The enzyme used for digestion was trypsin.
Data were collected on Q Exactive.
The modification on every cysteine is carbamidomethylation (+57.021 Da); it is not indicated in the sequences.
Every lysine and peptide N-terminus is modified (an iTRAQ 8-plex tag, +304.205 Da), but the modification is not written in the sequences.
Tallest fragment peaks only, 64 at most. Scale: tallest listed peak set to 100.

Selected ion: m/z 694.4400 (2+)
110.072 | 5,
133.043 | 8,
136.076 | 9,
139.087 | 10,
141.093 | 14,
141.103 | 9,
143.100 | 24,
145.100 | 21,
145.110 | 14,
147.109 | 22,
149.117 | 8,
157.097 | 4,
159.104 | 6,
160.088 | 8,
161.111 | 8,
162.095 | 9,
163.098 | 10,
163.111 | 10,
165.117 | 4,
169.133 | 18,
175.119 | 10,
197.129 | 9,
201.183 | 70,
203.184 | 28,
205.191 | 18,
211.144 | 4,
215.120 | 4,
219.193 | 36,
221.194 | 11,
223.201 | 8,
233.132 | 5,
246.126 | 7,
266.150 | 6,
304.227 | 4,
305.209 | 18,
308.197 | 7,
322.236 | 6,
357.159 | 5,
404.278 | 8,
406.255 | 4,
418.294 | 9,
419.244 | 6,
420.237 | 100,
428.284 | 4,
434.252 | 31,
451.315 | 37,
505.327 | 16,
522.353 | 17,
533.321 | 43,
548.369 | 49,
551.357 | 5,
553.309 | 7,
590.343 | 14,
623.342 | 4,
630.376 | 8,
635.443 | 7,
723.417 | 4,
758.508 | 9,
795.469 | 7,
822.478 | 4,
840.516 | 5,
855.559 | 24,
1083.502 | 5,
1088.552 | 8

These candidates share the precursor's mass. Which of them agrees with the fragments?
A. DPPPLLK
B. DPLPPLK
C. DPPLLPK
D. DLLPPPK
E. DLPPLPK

Selected: E, DLPPLPK. The counts of b and y ions that match are 2 for A, 4 for B, 4 for C, 7 for D and 9 for E.

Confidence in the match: 0.90
Ion assignments: 420.24 is b(1), 548.37 is y(2), 533.32 is b(2), 451.32 is y(1), 855.56 is y(5), 505.33 is a(2), 758.51 is y(4), 630.38 is b(3), 308.20 is LPP internal, 840.52 is b(5), 428.28 is y(5)²⁺